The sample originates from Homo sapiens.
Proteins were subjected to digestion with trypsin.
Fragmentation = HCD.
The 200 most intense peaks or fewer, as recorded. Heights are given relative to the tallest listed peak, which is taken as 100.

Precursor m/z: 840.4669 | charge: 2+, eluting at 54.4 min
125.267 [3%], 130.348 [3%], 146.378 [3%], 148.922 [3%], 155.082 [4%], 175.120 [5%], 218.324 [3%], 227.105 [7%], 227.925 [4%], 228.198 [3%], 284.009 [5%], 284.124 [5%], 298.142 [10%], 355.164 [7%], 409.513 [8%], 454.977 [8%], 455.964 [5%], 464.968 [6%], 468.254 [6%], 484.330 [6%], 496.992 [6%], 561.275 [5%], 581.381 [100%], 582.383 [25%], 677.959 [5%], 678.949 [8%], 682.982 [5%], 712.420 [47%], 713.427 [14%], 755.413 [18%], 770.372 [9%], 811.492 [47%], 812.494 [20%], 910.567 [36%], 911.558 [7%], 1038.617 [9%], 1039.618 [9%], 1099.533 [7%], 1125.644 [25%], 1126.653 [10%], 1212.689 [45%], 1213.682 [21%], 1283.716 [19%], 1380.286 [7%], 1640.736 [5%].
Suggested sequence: LGPQ(deam)ASSQVVMPPLVR
Confidence in the match: 0.99
Competing matches: n/a
Modified residues: deamidation on Q4; Precursor mass error: +6.9 ppm; Share of listed intensity explained: 83%; Cleavages seen: 11 of 15; Source protein: Transcriptional repressor p66-alpha (GATAD2A, Q86YP4); Position in protein: 234-249; Taxon: Homo sapiens; Measured neutral mass: 1678.919 Da; Residues the ladder does not order: L1-G2, P3-Q4, P13-V15
Labelled peaks: 155.082 [int(GP)] | 175.120 [y1] | 227.105 [int(PQ(deam))] | 284.124 [int(GPQ(deam))] | 298.142 [int(PQ(deam)A)] | 355.164 [int(GPQ(deam)A)] | 468.254 [b5] | 484.330 [y4] | 581.381 [y5] | 582.383 [y5 M+1] | 712.420 [y6] | 713.427 [y6 M+1] | 755.413 [y14++] | 770.372 [b8] | 811.492 [y7] | 812.494 [y7 M+1] | 910.567 [y8] | 1038.617 [y9] | 1039.618 [y9 M+1] | 1099.533 [b11] | 1125.644 [y10] | 1126.653 [y10 M+1] | 1212.689 [y11] | 1213.682 [y11 M+1] | 1283.716 [y12]